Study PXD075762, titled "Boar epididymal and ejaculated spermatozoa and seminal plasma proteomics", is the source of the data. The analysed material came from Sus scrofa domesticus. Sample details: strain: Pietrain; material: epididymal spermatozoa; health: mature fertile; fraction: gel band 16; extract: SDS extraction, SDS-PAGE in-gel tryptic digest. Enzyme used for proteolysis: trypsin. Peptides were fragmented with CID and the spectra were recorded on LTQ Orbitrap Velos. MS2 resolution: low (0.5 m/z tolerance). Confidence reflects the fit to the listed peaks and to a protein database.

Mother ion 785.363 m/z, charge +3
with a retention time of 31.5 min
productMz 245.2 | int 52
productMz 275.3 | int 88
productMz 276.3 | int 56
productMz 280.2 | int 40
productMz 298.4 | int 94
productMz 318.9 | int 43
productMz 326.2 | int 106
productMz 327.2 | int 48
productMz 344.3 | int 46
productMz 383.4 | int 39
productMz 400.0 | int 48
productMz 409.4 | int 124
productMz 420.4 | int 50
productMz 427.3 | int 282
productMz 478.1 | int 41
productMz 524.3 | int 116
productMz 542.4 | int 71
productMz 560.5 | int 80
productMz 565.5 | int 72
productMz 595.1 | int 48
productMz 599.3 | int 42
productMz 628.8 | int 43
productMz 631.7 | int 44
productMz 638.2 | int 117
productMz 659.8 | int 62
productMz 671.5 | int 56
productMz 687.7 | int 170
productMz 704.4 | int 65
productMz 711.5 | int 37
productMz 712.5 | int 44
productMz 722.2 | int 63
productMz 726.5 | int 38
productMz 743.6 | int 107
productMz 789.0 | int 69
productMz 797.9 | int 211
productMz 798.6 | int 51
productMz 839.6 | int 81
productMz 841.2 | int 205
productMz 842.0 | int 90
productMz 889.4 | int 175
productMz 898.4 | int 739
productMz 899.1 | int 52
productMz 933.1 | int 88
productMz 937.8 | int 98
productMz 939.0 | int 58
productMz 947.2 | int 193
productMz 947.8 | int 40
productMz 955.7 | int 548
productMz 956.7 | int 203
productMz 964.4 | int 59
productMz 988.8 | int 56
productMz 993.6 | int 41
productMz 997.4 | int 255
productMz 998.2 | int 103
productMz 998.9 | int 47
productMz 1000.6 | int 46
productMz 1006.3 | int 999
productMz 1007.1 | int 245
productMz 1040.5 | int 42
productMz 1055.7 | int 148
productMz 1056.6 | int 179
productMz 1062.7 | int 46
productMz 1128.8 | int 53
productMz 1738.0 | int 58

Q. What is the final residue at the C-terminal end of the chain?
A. Residue: lysine (K).

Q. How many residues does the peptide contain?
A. It contains 22 residues.

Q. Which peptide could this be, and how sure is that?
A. EDVTDNSGYVSGYKGAGTYDKK 99%

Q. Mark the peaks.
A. 245.2 (b2), 275.3 (y2), 326.2 (b3-H2O), 344.3 (b3), 420.4 (y8²⁺), 427.3 (b4-H2O), 560.5 (b5), 599.3 (y17³⁺), 628.8 (y12-H2O²⁺), 638.2 (y12²⁺), 687.7 (y13²⁺), 711.5 (y6), 797.9 (y15²⁺), 839.6 (y8), 841.2 (y16²⁺), 889.4 (y17-NH3²⁺ or y17-H2O²⁺), 898.4 (y17²⁺), 955.7 (y18²⁺), 964.4 (b9-NH3), 997.4 (y19-NH3²⁺ or y19-H2O²⁺), 1006.3 (y19²⁺), 1040.5 (b20²⁺), 1055.7 (y20²⁺)

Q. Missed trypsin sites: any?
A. 2: after K14 and K21.